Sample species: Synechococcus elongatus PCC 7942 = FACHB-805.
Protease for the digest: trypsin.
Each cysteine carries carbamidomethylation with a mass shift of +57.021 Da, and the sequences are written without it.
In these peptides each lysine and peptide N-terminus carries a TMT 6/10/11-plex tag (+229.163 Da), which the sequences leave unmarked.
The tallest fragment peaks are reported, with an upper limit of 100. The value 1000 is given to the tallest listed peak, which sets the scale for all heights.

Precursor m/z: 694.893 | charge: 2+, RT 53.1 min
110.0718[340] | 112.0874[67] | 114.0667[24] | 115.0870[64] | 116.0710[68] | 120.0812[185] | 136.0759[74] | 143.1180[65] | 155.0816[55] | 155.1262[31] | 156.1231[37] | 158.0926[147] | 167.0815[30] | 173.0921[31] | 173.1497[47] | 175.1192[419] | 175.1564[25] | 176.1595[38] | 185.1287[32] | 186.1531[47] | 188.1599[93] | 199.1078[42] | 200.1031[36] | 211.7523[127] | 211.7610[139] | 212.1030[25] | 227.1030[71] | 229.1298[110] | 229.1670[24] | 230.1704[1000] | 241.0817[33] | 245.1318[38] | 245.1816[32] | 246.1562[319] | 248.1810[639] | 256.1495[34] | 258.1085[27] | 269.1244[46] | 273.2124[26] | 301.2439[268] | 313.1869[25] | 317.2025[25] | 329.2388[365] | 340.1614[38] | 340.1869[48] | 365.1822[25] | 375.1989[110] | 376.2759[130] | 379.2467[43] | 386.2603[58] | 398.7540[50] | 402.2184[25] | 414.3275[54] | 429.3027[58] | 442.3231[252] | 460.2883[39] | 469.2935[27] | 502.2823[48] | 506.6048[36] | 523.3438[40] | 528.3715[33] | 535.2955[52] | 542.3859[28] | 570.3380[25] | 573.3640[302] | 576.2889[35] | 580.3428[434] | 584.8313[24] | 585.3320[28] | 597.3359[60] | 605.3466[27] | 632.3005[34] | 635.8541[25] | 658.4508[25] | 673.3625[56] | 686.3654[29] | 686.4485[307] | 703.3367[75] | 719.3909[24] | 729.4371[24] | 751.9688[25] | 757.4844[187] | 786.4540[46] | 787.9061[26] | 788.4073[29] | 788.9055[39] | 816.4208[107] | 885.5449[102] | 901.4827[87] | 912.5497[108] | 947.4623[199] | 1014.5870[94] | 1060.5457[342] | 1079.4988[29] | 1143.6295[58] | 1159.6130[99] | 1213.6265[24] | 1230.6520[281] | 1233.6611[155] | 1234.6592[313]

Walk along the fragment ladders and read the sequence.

A neutral mass of 1387.771 Da follows from the precursor at m/z 694.893 with charge 2+.

y ladder (C-terminus first), start = water + proton (19.018):
y1 175.1192: +156.1014 = R
y2 246.1562: +71.0370 = A
y3 375.1989: +129.0427 = E
y5 632.3005: +257.1016 = a gap that fits A + W, or C(+57.02) + P, or E + Q (order open)
y6 703.3367: +71.0362 = A
y7 816.4208: +113.0841 = L/I
y8 947.4623: +131.0415 = M
y9 1060.5457: +113.0834 = L/I
Spacing between the final y ion and MH+: 328.23 = V with the terminal +229.16

b ladder, read from the N-terminal end, beginning with a proton (1.007):
b1 329.2388: +328.2315 = V with the terminal +229.16
b2 442.3231: +113.0843 = L/I
b3 573.3640: +131.0409 = M
b4 686.4485: +113.0845 = L/I
b5 757.4844: +71.0359 = A
b6 885.5449: +128.0605 = Q
b7 1014.5870: +129.0421 = E
b8 1143.6295: +129.0425 = E
Subtract the last b ion from the whole peptide (MH+, less water): 227.14 = a gap that fits A + R, or L/I + N, or Q + V (order open)

The peptide in the match is VIMLAQEEAR, at 1387.770 Da by calculation. The ladders do not distinguish L from I.

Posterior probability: 99%
Interpreted peaks: Imm-R-NH3 112.0874, y1-NH3 158.0926, y1 175.1192, y2-NH3 229.1298, whole tag 230.1704, y2 246.1562, a1 301.2439, internal-LAQ 313.1869, b1 329.2388, y3 375.1989, a2 414.3275, b2 442.3231, b3 573.3640, y5 632.3005, a4 658.4508, b4 686.4485, y6 703.3367, b5 757.4844, y7 816.4208, b6 885.5449, y8 947.4623, b7 1014.5870, y9 1060.5457, b8 1143.6295